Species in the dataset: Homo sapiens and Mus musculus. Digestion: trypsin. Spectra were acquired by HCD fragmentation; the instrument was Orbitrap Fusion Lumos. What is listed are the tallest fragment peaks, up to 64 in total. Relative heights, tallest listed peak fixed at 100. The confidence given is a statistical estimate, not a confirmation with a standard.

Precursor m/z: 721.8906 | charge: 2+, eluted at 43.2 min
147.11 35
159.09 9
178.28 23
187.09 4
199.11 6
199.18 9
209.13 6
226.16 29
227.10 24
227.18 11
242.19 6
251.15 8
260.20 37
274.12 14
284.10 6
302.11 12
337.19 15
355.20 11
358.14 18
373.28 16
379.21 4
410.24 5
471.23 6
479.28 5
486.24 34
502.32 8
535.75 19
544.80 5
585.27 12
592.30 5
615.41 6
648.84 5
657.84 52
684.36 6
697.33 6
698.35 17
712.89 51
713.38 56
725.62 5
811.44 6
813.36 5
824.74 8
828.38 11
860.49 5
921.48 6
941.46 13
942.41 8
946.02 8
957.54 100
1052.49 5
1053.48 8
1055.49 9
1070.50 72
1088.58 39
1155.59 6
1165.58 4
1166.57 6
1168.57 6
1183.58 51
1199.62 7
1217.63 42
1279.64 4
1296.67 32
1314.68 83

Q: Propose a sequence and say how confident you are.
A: KPEMPNMLEILK
Confidence in the match: very strong
Other contenders: none in contention

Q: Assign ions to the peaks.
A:
m/z 147.11: y1+
m/z 199.11: int(PE-CO)
m/z 199.18: int(IL-CO)
m/z 209.13: b2-NH3+
m/z 226.16: b2+
m/z 227.10: int(PE)
m/z 227.18: int(IL)
m/z 242.19: y2-H2O+
m/z 260.20: y2+
m/z 337.19: b3-H2O+
m/z 355.20: b3+
m/z 358.14: int(PEM)
m/z 373.28: y3+
m/z 471.23: b8++
m/z 479.28: y8++
m/z 486.24: b4+
m/z 502.32: y4+
m/z 535.75: b9++
m/z 544.80: y9++
m/z 585.27: int(PNMLE)
m/z 592.30: b10++
m/z 615.41: y5+
m/z 648.84: b11++
m/z 657.84: y11++
m/z 697.33: b6+
m/z 698.35: int(PNMLEI)
m/z 712.89: precursor-H2O++
m/z 713.38: precursor-NH3++
m/z 828.38: b7+
m/z 860.49: y7+
m/z 941.46: b8+
m/z 957.54: y8+
m/z 1052.49: b9-H2O+
m/z 1053.48: b9-NH3+
m/z 1070.50: b9+
m/z 1088.58: y9+
m/z 1155.59: a10+
m/z 1165.58: b10-H2O+
m/z 1166.57: b10-NH3+
m/z 1183.58: b10+
m/z 1199.62: y10-H2O+
m/z 1217.63: y10+
m/z 1279.64: b11-NH3+
m/z 1296.67: b11+
m/z 1314.68: y11+

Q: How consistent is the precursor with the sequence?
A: The calculated m/z is 721.8909, so the error is -0.4 ppm.

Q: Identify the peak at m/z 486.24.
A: The peak at m/z 486.24 belongs to b4+, i.e. the first 4 residues (KPEM), charge 1+.

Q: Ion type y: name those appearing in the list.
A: y1, y2, y3, y4, y5, y7, y8, y9, y10 and y11.

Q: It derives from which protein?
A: Mitochondrial fission regulator 1 (MTFR1, Q15390, Homo sapiens), residues 232 to 243.